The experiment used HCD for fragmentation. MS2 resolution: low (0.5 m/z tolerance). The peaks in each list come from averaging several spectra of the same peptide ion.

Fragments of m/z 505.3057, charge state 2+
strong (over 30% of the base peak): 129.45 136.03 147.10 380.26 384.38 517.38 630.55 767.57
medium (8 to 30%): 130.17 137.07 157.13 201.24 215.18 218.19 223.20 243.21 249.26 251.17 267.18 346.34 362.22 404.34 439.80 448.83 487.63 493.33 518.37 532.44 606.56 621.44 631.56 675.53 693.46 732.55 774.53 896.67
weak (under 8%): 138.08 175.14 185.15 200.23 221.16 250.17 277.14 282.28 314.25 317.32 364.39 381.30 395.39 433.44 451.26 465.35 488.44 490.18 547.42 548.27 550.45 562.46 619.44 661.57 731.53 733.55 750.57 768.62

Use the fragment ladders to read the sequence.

The precursor has m/z 505.3057 and charge 2+, which gives a neutral mass of 1008.597 Da.

In the y series, reading runs from the C-terminus and begins at water plus a proton (19.018):
y1 147.10: +128.08 = K/Q
y2 218.19: +71.09 = A
y3 317.32: +99.13 = V
y4 404.34: +87.02 = S
y5 517.38: +113.04 = L/I
y6 630.55: +113.17 = L/I
y7 767.57: +137.02 = H
y8 896.67: +129.10 = E
Final y -> MH+: 112.93 = L/I

Reading the b ions from the N-terminus, with a proton (1.007) as the start:
b2 243.21: +242.20 = a gap that could be E + L/I, or K/Q + N
b3 380.26: +137.05 = H
b4 493.33: +113.07 = L/I
b5 606.56: +113.23 = L/I
b6 693.46: +86.90 = S
MH+ less water exceeds the last b ion by 298.13, corresponding to an unread stretch

It matches LEHLLSVAK, which is 1008.597 Da by calculation. Telling L from I or K from Q takes more than these masses.

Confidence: 0.99
Peak identities: 130.17: y1-NH3; 147.10: y1; 200.23: y2-H2O; 201.24: y2-NH3; 215.18: a2; 218.19: y2; 243.21: b2; 317.32: y3; 362.22: b3-H2O; 380.26: b3; 381.30: b3+i; 384.38: y7^2; 404.34: y4; 448.83: y8^2; 465.35: a4; 493.33: b4; 517.38: y5; 518.37: y5+i; 606.56: b5; 630.55: y6; 631.56: y6+i; 675.53: b6-H2O; 693.46: b6; 750.57: y7-NH3; 767.57: y7; 768.62: y7+i; 774.53: b7-H2O; 896.67: y8